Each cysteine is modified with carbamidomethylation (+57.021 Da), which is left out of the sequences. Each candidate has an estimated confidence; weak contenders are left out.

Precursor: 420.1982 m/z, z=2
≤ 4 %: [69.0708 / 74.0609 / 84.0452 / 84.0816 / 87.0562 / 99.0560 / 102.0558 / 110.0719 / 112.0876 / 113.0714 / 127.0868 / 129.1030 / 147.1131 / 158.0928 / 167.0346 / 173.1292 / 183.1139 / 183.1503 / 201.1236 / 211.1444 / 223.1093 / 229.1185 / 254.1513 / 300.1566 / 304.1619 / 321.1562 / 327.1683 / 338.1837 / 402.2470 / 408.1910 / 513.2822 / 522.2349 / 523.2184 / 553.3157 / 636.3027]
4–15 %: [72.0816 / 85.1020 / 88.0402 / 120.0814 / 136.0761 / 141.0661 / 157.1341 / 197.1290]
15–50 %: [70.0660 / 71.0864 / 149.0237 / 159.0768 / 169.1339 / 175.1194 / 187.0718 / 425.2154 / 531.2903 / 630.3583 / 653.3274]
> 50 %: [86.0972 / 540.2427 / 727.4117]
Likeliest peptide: DALDSYR (prob. 0.80) / ADLDSYR (prob. 0.20)
The fragments do not clearly separate these candidates.
Labelled peaks (best match): 86.0972 L/I immonium, 88.0402 a1, 112.0876 R-17 immonium, 136.0761 Y immonium, 158.0928 y1-17, 159.0768 a2, 175.1194 y1, 187.0718 b2, 201.1236 internal LD-28, 229.1185 internal LD, 300.1566 b3, 321.1562 y2-17, 327.1683 y5^2, 338.1837 y2, 408.1910 y3-17, 425.2154 y3, 522.2349 y4-18, 523.2184 y4-17, 540.2427 y4, 636.3027 y5-17, 653.3274 y5

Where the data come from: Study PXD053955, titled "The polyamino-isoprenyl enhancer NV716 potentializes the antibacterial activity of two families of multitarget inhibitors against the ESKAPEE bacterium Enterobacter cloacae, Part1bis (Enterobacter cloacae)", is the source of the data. Origin (species): Enterobacter cloacae. The enzyme used for digestion was trypsin. The spectra were recorded on Q Exactive Plus. Note that fragments of known charge are reported as if singly charged.